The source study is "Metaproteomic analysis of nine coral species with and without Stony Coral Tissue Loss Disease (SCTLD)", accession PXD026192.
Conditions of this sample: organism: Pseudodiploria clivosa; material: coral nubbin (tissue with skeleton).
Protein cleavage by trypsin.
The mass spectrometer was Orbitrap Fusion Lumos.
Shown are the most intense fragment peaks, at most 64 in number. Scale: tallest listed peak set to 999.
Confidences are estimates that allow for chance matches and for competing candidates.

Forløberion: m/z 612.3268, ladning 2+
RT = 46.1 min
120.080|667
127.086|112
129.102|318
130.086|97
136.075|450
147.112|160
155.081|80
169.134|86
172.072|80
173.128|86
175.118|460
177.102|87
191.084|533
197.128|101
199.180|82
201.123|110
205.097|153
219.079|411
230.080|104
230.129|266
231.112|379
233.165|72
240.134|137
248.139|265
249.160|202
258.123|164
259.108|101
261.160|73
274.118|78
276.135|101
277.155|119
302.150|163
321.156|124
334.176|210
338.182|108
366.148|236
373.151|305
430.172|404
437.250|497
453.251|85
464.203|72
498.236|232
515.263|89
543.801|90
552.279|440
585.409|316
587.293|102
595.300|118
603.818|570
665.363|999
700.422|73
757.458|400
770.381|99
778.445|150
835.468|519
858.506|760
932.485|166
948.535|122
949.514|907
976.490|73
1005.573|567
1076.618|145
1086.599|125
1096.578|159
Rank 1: M[Oxidation]AFTGDALIIR, probability 50%; alternatively M[Oxidation]AFTGDALLIR, probability 50%
I/L variants: identical fragment masses.
Precursor neutral mass: 1222.639 Da
Peak assignments for the first candidate: {"120.080": "F immonium", "155.081": "b2-CH4SO", "175.118": "y1", "191.084": "a2", "219.079": "b2", "302.150": "b3-CH4SO", "366.148": "b3", "585.409": "y5", "603.818": "parent-NH3^2", "757.458": "y7", "858.506": "y8", "1005.573": "y9", "1076.618": "y10"}
Probably co-isolated: QFNGLIDVYR, 2+, precursor 612.82. Ions: b2 276.135, y2 338.182, y3 437.250, y4 552.279, y5 665.363, y6 778.445, y7 835.468, y8 949.514, y9 1096.578